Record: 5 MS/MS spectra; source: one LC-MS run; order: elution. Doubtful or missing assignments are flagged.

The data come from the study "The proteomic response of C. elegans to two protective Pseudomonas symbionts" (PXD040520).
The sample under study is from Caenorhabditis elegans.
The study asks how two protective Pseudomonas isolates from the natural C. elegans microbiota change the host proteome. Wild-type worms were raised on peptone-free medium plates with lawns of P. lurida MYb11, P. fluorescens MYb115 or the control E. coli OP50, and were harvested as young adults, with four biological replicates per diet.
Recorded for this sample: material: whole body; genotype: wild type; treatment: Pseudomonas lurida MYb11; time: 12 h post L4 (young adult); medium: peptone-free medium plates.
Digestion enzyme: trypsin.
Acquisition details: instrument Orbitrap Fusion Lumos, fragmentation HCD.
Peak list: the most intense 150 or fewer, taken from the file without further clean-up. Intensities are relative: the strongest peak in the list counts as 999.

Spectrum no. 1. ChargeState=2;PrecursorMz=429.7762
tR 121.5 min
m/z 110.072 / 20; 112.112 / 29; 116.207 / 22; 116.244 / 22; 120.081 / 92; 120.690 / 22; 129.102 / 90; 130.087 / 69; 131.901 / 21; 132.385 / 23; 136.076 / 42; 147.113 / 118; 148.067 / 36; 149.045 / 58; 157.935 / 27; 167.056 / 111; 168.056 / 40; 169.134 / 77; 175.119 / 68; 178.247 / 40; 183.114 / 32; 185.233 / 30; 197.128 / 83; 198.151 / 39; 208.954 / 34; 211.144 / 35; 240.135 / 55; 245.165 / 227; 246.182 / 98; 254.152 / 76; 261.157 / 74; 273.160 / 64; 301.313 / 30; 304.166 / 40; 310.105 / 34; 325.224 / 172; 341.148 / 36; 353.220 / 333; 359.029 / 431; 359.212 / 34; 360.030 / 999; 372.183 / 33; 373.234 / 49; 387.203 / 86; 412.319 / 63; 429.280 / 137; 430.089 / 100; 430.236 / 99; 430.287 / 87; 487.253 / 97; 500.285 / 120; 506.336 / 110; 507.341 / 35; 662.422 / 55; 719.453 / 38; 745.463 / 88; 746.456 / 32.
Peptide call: (+26)-LGGVFIVK (85%)
Matched intensity: 31%
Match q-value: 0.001
Taxon: Caenorhabditis elegans
Neutral mass: 857.538 Da
Interpreted peaks: a1+ at 112.112, immonium F at 120.081, y1-H2O+ at 129.102, y1-NH3+ at 130.087, y1+ at 147.113, a2+ at 169.134, b2+ at 197.128, y2+ at 246.182, b3+ at 254.152, int GVF at 304.166, a4+ at 325.224, b4+ at 353.220, b5+ at 500.285, y4+ at 506.336, y4+ M+1 at 507.341, y6+ at 662.422, y7+ at 719.453

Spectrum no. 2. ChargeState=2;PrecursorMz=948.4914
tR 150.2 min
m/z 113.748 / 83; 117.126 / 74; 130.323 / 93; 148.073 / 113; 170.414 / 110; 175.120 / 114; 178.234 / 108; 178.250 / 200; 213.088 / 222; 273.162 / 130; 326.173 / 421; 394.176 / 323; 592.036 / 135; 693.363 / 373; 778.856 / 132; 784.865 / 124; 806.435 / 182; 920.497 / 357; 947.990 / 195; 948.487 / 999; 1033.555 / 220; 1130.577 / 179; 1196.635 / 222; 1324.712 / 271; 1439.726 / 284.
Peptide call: ETILN(deam)GAYLNLSLVC(cam)SK (90%)
Matched intensity: 51%
Taxon: Caenorhabditis elegans
Neutral mass: 1894.968 Da
Interpreted peaks: b2-H2O+ at 213.088, b3-H2O+ at 326.173, y3+ at 394.176, y6+ at 693.363, y7+ at 806.435, y8+ at 920.497, y9+ at 1033.555, y10+ at 1196.635, y12+ at 1324.712, y13+ at 1439.726

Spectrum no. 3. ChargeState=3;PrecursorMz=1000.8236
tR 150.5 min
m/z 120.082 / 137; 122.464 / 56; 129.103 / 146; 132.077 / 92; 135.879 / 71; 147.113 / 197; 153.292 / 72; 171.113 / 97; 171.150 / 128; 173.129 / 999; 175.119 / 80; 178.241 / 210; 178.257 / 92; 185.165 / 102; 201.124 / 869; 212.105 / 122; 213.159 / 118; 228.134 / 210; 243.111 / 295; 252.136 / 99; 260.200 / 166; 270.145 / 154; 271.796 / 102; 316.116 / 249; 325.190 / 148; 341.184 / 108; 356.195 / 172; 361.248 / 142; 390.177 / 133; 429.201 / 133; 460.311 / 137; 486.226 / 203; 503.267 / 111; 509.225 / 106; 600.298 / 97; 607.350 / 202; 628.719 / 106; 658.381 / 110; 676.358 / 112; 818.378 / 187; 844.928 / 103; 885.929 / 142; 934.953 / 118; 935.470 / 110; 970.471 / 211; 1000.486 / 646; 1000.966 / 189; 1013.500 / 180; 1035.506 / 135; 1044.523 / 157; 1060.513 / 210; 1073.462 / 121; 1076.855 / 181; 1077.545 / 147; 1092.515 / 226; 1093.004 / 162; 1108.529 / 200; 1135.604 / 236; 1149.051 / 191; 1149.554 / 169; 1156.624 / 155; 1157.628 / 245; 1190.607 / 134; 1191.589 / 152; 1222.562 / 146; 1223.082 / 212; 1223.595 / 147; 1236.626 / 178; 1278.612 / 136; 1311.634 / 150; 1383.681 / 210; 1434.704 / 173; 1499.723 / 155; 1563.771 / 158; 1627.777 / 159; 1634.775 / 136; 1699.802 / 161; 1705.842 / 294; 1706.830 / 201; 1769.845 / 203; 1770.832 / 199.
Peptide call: TVINQFLDEAVAAEDFKQEEDM(ox)VTLK via the M+1 peak (98%)
Matched intensity: 46%
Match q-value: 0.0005
Taxon: Caenorhabditis elegans
Neutral mass: 2999.449 Da (M+1 peak)
Interpreted peaks: immonium F at 120.082, y1-H2O+ at 129.103, y1+ at 147.113, a2+ at 173.129, b2+ at 201.124, y2+ at 260.200, int DEA at 316.116, int INQ at 356.195, y3+ at 361.248, int NQF at 390.177, int LDEA at 429.201, y4+ at 460.311, int INQF at 503.267, y5+ at 607.350, y6-CH4SO+ at 658.381, y16++ at 934.953, y17++ at 970.471, y9-CH4SO+ at 1044.523, b9+ at 1060.513, y19++ at 1092.515, y9+ at 1108.529, y20++ at 1149.051, y20++ M+1 at 1149.554, y21++ at 1222.562, y10+ at 1236.626, y11+ at 1383.681, y13-CH4SO+ at 1563.771, y13+ at 1627.777, y15-CH4SO+ at 1705.842, y15+ at 1769.845

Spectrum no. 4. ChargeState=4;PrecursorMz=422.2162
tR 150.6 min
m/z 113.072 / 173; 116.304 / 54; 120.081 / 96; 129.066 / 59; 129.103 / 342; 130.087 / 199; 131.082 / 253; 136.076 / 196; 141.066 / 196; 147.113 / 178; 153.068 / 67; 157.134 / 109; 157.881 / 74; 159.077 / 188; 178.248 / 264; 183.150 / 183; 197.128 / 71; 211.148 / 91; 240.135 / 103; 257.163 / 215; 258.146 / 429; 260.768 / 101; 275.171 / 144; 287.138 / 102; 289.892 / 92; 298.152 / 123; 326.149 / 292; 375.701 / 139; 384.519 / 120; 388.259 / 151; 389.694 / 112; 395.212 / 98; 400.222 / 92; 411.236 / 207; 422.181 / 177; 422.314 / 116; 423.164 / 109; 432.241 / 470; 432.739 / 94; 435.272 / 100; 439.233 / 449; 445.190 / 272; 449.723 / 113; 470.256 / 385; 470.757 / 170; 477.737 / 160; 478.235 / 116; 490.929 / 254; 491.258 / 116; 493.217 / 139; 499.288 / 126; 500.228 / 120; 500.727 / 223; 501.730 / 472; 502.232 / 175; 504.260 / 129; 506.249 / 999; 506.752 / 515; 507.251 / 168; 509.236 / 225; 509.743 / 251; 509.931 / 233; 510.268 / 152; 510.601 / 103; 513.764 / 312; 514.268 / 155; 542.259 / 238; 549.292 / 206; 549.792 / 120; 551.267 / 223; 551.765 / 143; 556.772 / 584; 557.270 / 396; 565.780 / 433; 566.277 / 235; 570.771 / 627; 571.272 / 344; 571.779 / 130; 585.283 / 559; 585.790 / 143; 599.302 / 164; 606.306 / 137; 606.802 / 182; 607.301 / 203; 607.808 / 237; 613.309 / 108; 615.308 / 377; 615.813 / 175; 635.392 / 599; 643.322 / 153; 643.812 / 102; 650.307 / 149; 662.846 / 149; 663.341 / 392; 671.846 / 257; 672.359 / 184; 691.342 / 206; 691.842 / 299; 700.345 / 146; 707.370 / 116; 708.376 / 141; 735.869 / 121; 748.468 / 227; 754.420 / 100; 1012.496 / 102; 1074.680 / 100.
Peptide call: GTGGALVLAIYDEIQK with a calcium ion in place of two protons (+37.947 Da); the site is not settled (90%)
Neutral mass: 1684.836 Da
Interpreted peaks: y1-H2O+ at 129.103, y1-NH3+ at 130.087, a2+ at 131.082, immonium Y at 136.076, b2-H2O+ at 141.066, y1+ at 147.113, b2+ at 159.077, y2-H2O+ at 257.163, y2-NH3+ at 258.146, y2+ at 275.171, int TGGA at 287.138, b5-H2O+ at 326.149, y3+ at 388.259, b6-H2O+ at 439.233, y4-H2O+ at 499.288, y8-H2O++ at 500.228, y8-NH3++ at 500.727, y8++ at 509.236, y8++ M+1 at 509.743, y9-H2O++ at 556.772, y9-H2O++ M+1 at 557.270, y9++ at 565.780, y9++ M+1 at 566.277, y10-H2O++ at 606.306, y10-NH3++ at 606.802, y10-NH3++ M+1 at 607.301, y10-NH3++ M+2 at 607.808, y10++ at 615.308, y10++ M+1 at 615.813, y11-H2O++ at 662.846, y11-NH3++ at 663.341, y11++ at 671.846, y12++ at 707.370, y13++ at 735.869

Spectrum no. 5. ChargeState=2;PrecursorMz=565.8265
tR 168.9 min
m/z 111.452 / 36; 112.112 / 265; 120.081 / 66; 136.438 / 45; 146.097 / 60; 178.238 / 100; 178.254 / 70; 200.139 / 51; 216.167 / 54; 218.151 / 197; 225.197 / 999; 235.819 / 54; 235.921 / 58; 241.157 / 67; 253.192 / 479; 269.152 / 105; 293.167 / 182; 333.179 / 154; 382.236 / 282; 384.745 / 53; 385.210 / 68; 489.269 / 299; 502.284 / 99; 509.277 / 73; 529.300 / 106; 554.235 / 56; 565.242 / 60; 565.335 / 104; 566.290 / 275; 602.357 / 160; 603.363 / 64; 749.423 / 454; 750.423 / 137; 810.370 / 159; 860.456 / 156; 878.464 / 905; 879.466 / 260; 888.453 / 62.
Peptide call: (+26)-ILEFLGVDAK (80%)
Neutral mass: 1129.638 Da
Interpreted peaks: a1+ at 112.112, immonium F at 120.081, y2-H2O+ at 200.139, y2+ at 218.151, a2+ at 225.197, b2+ at 253.192, y6-NH3++ at 293.167, y3+ at 333.179, b3+ at 382.236, int LGVD at 385.210, y5+ at 489.269, b4+ at 529.300, y6+ at 602.357, y6+ M+1 at 603.363, y7+ at 749.423, y7+ M+1 at 750.423, y8-H2O+ at 860.456, y8+ at 878.464, y8+ M+1 at 879.466